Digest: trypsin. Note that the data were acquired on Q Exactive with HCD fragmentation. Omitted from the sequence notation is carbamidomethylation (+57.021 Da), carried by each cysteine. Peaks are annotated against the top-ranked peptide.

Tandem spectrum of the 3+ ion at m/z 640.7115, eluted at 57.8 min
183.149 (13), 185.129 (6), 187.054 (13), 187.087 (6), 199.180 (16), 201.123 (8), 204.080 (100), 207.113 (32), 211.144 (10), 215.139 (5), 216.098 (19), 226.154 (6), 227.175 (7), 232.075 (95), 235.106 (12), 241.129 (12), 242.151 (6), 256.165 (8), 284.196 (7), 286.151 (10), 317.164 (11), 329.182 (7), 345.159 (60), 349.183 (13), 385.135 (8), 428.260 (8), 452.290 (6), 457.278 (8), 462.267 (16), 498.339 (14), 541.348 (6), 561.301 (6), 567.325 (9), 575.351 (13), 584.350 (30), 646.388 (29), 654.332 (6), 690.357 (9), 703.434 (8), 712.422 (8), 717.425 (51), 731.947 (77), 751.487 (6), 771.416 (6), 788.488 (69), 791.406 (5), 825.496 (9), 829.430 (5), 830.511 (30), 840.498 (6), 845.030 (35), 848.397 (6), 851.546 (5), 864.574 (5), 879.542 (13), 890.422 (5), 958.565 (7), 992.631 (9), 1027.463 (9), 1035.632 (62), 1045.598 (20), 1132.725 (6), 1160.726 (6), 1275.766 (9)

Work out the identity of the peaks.
204.080,a2
232.075,b2
731.947,y13++
788.488,y14++
1035.632,y9
345.159,b3
717.425,b13++
845.030,y15++
584.350,y5
199.180,int. II-CO
183.149,int. PL-CO
317.164,a3
286.151,y2-NH3
211.144,int. PL
825.496,y7
567.325,y5-NH3
703.434,y12++
428.260,int. GITR
284.196,int. IIG
227.175,int. II
242.151,int. LQ
452.290,int. PLLQ
185.129,int. AI
215.139,int. IT

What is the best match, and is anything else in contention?
CAIIGITRPLLQPAIQR 99%

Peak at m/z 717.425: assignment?
At m/z 717.425: b13++, corresponding to the first 13 residues (CAIIGITRPLLQP), charge 2+.

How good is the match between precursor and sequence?
Computed m/z 640.7119, giving -0.6 ppm error.